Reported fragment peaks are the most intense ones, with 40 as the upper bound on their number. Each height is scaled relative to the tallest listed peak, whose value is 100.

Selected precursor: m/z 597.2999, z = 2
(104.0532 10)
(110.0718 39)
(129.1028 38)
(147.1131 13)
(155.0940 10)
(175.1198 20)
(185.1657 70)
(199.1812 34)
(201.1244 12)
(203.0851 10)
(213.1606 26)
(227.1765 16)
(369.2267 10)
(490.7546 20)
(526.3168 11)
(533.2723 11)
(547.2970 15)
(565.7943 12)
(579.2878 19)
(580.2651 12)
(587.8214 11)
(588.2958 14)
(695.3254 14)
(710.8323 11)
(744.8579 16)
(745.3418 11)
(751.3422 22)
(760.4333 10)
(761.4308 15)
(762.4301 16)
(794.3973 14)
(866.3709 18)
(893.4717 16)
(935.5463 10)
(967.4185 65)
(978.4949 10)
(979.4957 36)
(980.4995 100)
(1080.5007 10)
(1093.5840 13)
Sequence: ILTDSMTGEAR
Confidence in the match: 0.99
Molecular formula: C48H84N14O19S | Mass error: +7.9 ppm | Bonds covered: 6 of 10 | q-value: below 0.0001 | Protein match: Hydroxypyruvate reductase, putative (DVU_0765, Q72E14) | Measured neutral mass: 1192.585 Da
Peak assignments:
  967.4185 y9
  199.1812 a2
  751.3422 y7
  175.1198 y1
  866.3709 y8
  227.1765 b2
  588.2958 precursor-H2O++
  533.2723 y5
  104.0532 immonium M
  1080.5007 y10

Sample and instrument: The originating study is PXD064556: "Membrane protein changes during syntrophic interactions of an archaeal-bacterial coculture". Organisms in this study: Nitratidesulfovibrio vulgaris str. Hildenborough and Methanococcus maripaludis S2. Digestion protease: trypsin. The spectra come from Orbitrap Exploris 480, and fragmentation was by HCD.